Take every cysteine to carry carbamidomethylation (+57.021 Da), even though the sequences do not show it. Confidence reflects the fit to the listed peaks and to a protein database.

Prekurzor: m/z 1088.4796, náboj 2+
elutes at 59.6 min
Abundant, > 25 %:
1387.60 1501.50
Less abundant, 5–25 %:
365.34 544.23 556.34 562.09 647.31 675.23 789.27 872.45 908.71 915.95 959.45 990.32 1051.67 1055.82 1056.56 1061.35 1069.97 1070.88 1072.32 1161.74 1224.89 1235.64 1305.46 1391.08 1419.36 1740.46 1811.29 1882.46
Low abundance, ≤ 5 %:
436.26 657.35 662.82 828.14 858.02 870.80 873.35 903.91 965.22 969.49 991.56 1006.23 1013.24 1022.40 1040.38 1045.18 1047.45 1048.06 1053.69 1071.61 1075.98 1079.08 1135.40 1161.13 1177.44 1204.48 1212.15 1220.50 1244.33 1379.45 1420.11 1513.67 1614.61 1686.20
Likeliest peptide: (pyro)-QFSSEINPEGGDFDYAAAFK (confidence 0.99)
Modifications: cyclisation to pyroglutamate on the N-terminus; Elemental formula: C99H134N22O34; Calculated monoisotopic mass: 2174.9433 Da; Precursor mass error: +0.6 ppm; Bonds covered: 13 of 19; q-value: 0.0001; Neutral mass: 2174.945 Da; Order taken from the database: Q1-F2, P8-E9, F13-A16, F19-K20
Ions assigned: y3 365.34, y4 436.26, y9 1047.45, y11 1161.74, y13 1387.60, y14 1501.50, y15 1614.61, y16^2+ 872.45, y17^2+ 915.95, y18^2+ 959.45, b5 562.09, b6 675.23, b7 789.27, b10 1072.32, b12 1244.33, b16 1740.46, b18 1882.46, b5-H2O 544.23, b6-H2O 657.35, a6 647.31

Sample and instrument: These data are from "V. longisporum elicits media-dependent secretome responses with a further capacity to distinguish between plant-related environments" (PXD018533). Sample origin: Verticillium longisporum. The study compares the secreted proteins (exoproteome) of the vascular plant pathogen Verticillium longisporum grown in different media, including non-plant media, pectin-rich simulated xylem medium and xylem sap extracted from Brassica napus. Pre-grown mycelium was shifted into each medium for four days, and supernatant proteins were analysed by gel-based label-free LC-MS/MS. The sample: strain: Vl43; material: culture supernatant (exoproteome); medium: simulated xylem medium; time: 4 days in test medium after 4 days pre-culture. For digestion, trypsin was used. Acquisition: CID on LTQ Orbitrap Velos. Low-resolution MS/MS; allow 0.5 m/z on fragment masses.